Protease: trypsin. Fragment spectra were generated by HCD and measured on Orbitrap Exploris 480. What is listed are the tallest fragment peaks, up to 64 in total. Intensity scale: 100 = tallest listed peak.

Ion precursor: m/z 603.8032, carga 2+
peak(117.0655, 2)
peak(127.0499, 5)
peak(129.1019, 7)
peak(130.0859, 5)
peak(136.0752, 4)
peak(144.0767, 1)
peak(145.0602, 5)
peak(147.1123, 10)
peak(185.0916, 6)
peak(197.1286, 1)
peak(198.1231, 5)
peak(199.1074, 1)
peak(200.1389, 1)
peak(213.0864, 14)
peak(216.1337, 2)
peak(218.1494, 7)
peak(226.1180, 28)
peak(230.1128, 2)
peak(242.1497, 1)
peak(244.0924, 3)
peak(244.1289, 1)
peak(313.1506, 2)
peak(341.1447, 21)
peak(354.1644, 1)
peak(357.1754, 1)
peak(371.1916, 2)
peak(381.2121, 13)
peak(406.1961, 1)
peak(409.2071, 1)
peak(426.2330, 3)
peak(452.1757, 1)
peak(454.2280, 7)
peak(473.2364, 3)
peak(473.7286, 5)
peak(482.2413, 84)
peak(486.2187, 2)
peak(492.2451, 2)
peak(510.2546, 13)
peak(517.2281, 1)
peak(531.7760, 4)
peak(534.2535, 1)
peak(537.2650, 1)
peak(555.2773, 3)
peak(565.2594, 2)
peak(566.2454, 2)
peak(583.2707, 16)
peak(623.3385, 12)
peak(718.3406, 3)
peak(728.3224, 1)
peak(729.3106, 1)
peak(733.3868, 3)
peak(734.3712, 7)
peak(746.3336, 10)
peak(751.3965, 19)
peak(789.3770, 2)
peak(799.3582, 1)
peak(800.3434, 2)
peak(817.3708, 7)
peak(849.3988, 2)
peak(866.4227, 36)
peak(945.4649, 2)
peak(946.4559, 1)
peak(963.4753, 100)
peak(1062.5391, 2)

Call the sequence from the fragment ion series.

With m/z 603.8032 and charge 2+, the precursor has a neutral mass of 1205.592 Da.

y ions, from the C-terminus, starting at water plus a proton (19.018):
y1 147.1123: +128.0945 = K
y2 218.1494: +71.0371 = A
y3 381.2121: +163.0627 = Y
y4 510.2546: +129.0425 = E
y5 623.3385: +113.0839 = L/I
y6 751.3965: +128.0580 = Q
y7 866.4227: +115.0262 = D
y8 963.4753: +97.0526 = P
y9 1062.5391: +99.0638 = V
Remaining mass between the last y ion and MH+: 144.06 = a gap consistent with G + S

From the N-terminus, the b series, with one proton (1.007) as its origin:
b2 145.0602: +144.0529 = a gap consistent with G + S
b3 244.1289: +99.0687 = V

That gives [144.0529 Da]VPDQLEYAK; these steps do not settle the rest. Mass does not tell L from I, so L stands for either.

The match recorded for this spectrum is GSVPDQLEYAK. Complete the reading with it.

GS accounts for the 144.0529 gap (calc. 144.053).
Total: 1205.593 Da calculated, 1205.592 Da from the precursor.

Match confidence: 99%
Interpreted peaks:
  117.0655 a2
  127.0499 b2-H2O
  129.1019 y1-H2O
  130.0859 y1-NH3
  136.0752 immonium Y
  145.0602 b2
  147.1123 y1
  185.0916 internal PD-CO
  197.1286 internal VP
  200.1389 y2-H2O
  213.0864 internal PD
  216.1337 a3
  218.1494 y2
  226.1180 b3-H2O
  242.1497 internal QL
  244.0924 internal DQ
  244.1289 b3
  341.1447 internal PDQ
  357.1754 internal DQL
  371.1916 internal QLE
  381.2121 y3
  406.1961 internal LEY
  454.2280 internal PDQL
  473.2364 y8-H2O 2+
  473.7286 y8-NH3 2+
  482.2413 y8 2+
  486.2187 internal DQLE
  492.2451 y4-H2O
  510.2546 y4
  531.7760 y9 2+
  534.2535 internal QLEY
  583.2707 internal PDQLE
  623.3385 y5
  733.3868 y6-H2O
  734.3712 y6-NH3
  746.3336 internal PDQLEY
  751.3965 y6
  849.3988 y7-NH3
  866.4227 y7
  945.4649 y8-H2O
  946.4559 y8-NH3
  963.4753 y8
  1062.5391 y9